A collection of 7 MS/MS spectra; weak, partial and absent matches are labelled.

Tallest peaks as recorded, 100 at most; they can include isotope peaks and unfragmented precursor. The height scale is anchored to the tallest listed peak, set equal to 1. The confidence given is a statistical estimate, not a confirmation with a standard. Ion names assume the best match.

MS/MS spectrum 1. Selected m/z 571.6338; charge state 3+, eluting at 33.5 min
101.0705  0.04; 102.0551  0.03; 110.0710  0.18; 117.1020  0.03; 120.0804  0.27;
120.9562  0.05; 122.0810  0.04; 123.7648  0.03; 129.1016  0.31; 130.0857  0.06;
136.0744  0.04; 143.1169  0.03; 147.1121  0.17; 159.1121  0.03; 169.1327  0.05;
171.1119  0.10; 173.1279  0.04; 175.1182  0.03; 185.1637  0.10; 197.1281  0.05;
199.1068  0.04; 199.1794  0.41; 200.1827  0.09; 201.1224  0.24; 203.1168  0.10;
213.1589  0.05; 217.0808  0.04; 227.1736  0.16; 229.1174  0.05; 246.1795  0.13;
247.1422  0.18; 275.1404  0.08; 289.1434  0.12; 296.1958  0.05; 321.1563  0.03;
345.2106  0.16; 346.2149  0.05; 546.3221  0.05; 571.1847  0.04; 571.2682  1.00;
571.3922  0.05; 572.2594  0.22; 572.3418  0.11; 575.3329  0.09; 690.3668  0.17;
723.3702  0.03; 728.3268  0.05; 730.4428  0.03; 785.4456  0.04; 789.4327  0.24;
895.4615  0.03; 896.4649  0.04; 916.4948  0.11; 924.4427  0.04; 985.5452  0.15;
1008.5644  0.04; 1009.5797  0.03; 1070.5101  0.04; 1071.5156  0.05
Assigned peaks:
147.1121: y1
246.1795: y2
575.3329: y5
690.3668: y6
789.4327: y7
985.5452: y9
275.1404: b2
321.1563: b5^2+
728.3268: b6
924.4427: b8
129.1016: y1-18
130.0857: y1-17
247.1422: a2
296.1958: int. PVV
101.0705: Imm-Q
102.0551: Imm-E
110.0710: Imm-H
120.0804: Imm-F
Likeliest peptide: [Delta:H(2)C(2)]-TFQTHSPVVDSIEVK (prob. 85%) / something unlisted (prob. 15%)
Calculated monoisotopic mass: 1711.8781 Da; Mass error: +0.9 ppm

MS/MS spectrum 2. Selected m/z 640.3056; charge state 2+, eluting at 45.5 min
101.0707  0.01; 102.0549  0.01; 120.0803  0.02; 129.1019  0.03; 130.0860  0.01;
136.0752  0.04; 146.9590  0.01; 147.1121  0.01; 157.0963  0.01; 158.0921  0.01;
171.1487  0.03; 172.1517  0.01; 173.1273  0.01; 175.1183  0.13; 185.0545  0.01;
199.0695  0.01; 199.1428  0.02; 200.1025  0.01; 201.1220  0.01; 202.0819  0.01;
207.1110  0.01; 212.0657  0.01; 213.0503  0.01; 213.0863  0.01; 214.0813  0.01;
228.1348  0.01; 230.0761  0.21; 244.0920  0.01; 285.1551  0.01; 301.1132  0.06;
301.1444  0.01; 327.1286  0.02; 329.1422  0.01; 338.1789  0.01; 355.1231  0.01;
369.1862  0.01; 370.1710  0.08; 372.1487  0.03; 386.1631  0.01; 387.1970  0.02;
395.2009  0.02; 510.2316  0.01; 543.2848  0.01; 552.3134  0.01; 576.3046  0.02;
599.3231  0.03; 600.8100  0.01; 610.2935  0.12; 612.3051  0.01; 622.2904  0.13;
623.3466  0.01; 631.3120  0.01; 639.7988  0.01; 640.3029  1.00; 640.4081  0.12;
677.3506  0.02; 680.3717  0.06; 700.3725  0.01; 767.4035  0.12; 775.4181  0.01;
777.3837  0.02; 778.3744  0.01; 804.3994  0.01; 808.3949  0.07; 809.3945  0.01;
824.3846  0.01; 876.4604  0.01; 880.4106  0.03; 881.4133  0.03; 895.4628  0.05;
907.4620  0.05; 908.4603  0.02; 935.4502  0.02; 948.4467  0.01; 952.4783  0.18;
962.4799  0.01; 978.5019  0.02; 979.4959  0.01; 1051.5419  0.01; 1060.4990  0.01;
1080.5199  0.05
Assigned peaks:
175.1183: y1
576.3046: y6
677.3506: y7
808.3949: y8
907.4620: y9
978.5019: y10
230.0761: b2
301.1132: b3
372.1487: b4
158.0921: y1-17
212.0657: b2-18
213.0503: b2-17
355.1231: b4-17
202.0819: a2
809.3945: y8 iso1
908.4603: y9 iso1
Likeliest peptide: DNAAVMTGSTVGR selected as M+1 (prob. 99%)
Calculated monoisotopic mass: 1277.6034 Da

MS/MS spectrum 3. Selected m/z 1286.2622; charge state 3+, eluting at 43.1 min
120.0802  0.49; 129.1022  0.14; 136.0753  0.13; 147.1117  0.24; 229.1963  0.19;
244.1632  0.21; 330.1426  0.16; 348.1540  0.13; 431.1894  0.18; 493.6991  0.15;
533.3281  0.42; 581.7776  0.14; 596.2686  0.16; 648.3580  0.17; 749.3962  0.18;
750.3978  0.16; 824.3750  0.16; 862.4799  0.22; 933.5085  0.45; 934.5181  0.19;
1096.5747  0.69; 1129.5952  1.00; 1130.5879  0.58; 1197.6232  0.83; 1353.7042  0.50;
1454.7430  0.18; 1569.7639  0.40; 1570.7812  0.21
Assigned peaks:
147.1117: y1
533.3281: y5
648.3580: y6
749.3962: y7
862.4799: y8
933.5085: y9
1096.5747: y10
1197.6232: y11
1353.7042: y13
1454.7430: y14
1569.7639: y15
129.1022: y1-18
330.1426: int. PSY-18
348.1540: int. PSY
596.2686: int. PSYTF
120.0802: Imm-F
136.0753: Imm-Y
750.3978: y7 iso1
934.5181: y9 iso1
Likeliest peptide: EM[Oxidation]QPEGGASNDDFIAPSYTFIDTGVTYALTDTATIK selected as M+1 (prob. 45%) / EM[Oxidation]QPEGGASN[Deamidated]DDFIAPSYTFIDTGVTYALTDTATIK (prob. 20%) / EM[Oxidation]QPEGGASNDDFIAPSYTFIDTGVTYALTDTATLK selected as M+1 (prob. 10%) / EM[Oxidation]Q[Deamidated]PEGGASNDDFIAPSYTFIDTGVTYALTDTATIK (prob. 5%) / something unlisted (prob. 20%)

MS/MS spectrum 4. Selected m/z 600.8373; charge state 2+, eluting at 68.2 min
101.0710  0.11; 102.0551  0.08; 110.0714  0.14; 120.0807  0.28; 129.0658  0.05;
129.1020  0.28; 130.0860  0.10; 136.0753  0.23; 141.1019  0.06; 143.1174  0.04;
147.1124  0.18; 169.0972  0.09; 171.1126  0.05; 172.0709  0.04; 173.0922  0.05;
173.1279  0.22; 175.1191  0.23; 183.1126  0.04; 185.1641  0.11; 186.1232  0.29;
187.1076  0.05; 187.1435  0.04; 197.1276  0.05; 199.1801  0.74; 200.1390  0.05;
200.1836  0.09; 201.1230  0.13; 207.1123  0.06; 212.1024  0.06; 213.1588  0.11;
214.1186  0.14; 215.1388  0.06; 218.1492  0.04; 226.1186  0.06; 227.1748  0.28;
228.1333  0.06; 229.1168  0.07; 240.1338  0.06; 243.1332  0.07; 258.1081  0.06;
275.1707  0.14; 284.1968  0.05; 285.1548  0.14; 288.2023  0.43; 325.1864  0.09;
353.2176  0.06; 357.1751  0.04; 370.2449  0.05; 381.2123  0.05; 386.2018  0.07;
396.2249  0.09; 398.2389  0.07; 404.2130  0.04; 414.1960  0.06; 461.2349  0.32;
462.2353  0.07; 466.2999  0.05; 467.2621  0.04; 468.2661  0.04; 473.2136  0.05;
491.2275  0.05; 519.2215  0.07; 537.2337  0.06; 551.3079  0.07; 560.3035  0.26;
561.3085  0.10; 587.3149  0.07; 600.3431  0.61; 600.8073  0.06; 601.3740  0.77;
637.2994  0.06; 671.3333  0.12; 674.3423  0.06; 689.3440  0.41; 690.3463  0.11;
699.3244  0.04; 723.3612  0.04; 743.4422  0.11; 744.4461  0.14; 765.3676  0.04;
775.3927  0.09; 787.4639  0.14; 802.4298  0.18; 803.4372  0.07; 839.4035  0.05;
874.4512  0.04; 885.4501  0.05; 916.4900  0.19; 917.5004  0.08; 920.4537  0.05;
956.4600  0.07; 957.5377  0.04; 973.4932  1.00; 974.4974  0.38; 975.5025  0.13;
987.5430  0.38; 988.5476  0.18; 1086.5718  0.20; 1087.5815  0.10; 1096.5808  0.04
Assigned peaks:
147.1124: y1
218.1492: y2
275.1707: y3
404.2130: y4
461.2349: y5
560.3035: y6
689.3440: y7
802.4298: y8
973.4932: y10
1086.5718: y11
227.1748: b2
284.1968: b3
398.2389: b4
129.1020: y1-18
130.0860: y1-17
200.1390: y2-18
201.1230: y2-17
386.2018: y4-18
671.3333: y7-18
956.4600: y10-17
381.2123: b4-17
199.1801: a2
370.2449: a4
101.0710: int. GA-28
129.0658: int. GA
143.1174: int. LG-28
171.1126: int. LG
172.0709: int. GN
215.1388: int. IE-28
228.1333: int. NI
229.1168: int. EV
243.1332: int. IE
258.1081: int. EGA
285.1548: int. LGN
357.1751: int. NIE
414.1960: int. GNIE
102.0551: Imm-E
200.1836: a2 iso1
462.2353: y5 iso1
561.3085: y6 iso1
690.3463: y7 iso1
803.4372: y8 iso1
974.4974: y10 iso1
975.5025: y10 iso2
1087.5815: y11 iso1
Likeliest peptide: ILGNIEVGEGAK selected as M+1 (prob. 99%)
Calculated monoisotopic mass: 1198.6558 Da

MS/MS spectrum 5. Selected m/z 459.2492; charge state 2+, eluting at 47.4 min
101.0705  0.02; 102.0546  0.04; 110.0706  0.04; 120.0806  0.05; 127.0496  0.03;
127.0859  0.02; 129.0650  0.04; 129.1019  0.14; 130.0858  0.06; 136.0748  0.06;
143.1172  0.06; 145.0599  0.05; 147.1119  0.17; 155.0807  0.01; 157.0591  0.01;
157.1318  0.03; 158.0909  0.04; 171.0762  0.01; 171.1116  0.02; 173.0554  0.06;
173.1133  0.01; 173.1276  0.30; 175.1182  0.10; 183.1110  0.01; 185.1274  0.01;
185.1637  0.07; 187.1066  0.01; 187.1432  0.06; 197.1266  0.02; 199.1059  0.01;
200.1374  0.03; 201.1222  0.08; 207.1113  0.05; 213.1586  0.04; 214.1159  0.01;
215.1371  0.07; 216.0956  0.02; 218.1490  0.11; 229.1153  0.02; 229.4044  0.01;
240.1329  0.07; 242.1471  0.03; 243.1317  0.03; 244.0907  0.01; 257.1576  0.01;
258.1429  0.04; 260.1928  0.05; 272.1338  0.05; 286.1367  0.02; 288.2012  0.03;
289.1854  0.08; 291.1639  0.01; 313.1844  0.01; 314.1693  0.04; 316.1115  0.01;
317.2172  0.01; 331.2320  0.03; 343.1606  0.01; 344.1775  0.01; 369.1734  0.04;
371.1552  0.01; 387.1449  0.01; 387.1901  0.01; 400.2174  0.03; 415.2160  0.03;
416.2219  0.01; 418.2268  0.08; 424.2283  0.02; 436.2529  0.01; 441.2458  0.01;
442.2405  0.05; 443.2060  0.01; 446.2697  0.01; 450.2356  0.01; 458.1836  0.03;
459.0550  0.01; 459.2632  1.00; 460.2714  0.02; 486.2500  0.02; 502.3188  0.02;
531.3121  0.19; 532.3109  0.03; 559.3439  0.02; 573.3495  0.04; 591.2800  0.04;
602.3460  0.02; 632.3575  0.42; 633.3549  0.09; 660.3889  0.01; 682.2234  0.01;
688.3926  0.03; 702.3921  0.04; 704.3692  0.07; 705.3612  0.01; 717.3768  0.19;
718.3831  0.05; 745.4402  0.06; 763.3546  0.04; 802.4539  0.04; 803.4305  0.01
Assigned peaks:
147.1119: y1
218.1490: y2
289.1854: y3
418.2268: y4
531.3121: y5
632.3575: y6
745.4402: y7
802.4539: y8
173.0554: b2
286.1367: b3
387.1901: b4
129.1019: y1-18
130.0858: y1-17
200.1374: y2-18
201.1222: y2-17
400.2174: y4-18
257.1576: y5-18^2+
369.1734: b4-18
145.0599: a2
258.1429: a3
314.1693: int. LEA
344.1775: int. TLE
415.2160: int. TLEA
102.0546: Imm-E
416.2219: int. TLEA iso1
532.3109: y5 iso1
633.3549: y6 iso1
Likeliest peptide: N[Deamidated]GLTLEAAK (prob. 99%)
Calculated monoisotopic mass: 916.4866 Da; Mass error: -3.0 ppm

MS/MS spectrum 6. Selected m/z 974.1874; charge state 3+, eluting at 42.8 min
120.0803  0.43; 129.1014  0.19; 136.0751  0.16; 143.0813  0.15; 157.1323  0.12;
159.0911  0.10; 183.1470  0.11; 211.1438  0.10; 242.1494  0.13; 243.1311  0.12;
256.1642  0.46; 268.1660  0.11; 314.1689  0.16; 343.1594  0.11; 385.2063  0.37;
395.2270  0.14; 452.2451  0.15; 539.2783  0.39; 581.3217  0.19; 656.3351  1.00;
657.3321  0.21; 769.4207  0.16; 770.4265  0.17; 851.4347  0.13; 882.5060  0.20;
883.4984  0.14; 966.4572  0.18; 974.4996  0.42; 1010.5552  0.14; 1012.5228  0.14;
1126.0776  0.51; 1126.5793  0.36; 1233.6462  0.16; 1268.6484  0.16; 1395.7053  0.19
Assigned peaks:
395.2270: y3
452.2451: y4
656.3351: y6
769.4207: y7
882.5060: y8
1010.5552: y9
1012.5228: y19^2+
1126.0776: y22^2+
1268.6484: y25^2+
143.0813: b2
256.1642: b3
385.2063: b4
129.1014: y1-18
539.2783: b6-18
242.1494: int. QL
243.1311: int. LE
314.1689: int. ALE
120.0803: Imm-F
1126.5793: y22^2+ iso1
Likeliest peptide: AALEATLGAVEGALKDGDQ[Deamidated]VQLIGFGTFK (prob. 75%) / something unlisted (prob. 25%)

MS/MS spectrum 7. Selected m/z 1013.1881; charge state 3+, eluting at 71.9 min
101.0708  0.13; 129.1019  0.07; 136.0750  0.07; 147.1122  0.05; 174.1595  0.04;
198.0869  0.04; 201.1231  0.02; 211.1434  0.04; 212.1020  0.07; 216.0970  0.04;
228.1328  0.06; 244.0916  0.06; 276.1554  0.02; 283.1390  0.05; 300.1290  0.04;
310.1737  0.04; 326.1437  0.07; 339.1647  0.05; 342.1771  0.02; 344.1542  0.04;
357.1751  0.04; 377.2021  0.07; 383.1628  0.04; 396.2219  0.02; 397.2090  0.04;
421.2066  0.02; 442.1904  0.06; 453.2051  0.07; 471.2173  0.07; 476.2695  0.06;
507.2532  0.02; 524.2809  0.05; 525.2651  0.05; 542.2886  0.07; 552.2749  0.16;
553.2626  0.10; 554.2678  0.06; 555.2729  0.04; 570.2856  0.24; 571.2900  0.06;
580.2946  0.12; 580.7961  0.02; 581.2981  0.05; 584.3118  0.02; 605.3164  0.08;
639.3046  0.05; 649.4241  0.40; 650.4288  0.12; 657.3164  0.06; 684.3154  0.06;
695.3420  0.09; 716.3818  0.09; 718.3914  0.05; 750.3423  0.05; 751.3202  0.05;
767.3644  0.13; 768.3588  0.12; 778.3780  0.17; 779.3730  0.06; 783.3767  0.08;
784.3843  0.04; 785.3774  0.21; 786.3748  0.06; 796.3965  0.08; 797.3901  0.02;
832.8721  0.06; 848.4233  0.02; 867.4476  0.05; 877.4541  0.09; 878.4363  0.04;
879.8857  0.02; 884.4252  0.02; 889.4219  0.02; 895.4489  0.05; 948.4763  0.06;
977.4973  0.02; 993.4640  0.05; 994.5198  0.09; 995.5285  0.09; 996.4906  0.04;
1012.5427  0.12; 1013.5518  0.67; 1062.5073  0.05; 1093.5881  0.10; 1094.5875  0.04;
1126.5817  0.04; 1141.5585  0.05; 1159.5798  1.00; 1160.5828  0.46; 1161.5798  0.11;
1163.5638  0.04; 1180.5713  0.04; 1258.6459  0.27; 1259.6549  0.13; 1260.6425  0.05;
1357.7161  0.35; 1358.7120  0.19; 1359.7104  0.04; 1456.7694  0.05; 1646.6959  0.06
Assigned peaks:
147.1122: y1
276.1554: y2
377.2021: y3
476.2695: y4
605.3164: y5
718.3914: y6
948.4763: y8
1159.5798: y10
580.2946: y10^2+
1258.6459: y11
1357.7161: y12
1456.7694: y13
1126.5817: y22^2+
244.0916: b2
357.1751: b3
471.2173: b4
570.2856: b5
657.3164: b6
785.3774: b7
129.1019: y1-18
1141.5585: y10-18
339.1647: b3-18
453.2051: b4-18
552.2749: b5-18
553.2626: b5-17
639.3046: b6-18
767.3644: b7-18
1163.5638: b11-17
216.0970: a2
542.2886: a5
201.1231: int. TV
212.1020: int. PN
228.1328: int. NL
283.1390: int. PNA
300.1290: int. GGGQ
342.1771: int. NLN
344.1542: int. GGQT
396.2219: int. PNAL
442.1904: int. PNTE
555.2729: int. PNTEI
684.3154: int. PNTEIE
101.0708: Imm-Q
554.2678: b5-17 iso1
571.2900: b5 iso1
580.7961: y10^2+ iso1
786.3748: b7 iso1
1160.5828: y10 iso1
1161.5798: y10 iso2
1259.6549: y11 iso1
1358.7120: y12 iso1
1359.7104: y12 iso2
Likeliest peptide: ENLNVSQPNALGGGQTVVVPNTEIEVTEK selected as M+1 (prob. 95%)
Calculated monoisotopic mass: 3035.5411 Da

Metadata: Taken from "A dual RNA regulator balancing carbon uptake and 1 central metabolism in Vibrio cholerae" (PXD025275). Species of origin: Vibrio cholerae O1 biovar El Tor str. N16961. Co-immunoprecipitation proteomics to identify proteins binding the small protein VcdP in Vibrio cholerae. Wild-type cells carrying an empty vector control or a SPA-tagged VcdP over-expression plasmid were pulled down with anti-FLAG antibody, in three replicates each. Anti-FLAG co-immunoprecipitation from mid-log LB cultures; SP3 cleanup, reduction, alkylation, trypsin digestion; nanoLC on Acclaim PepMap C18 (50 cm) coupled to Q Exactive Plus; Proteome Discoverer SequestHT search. Digest: trypsin. Acquisition details: instrument Q Exactive Plus, fragmentation HCD.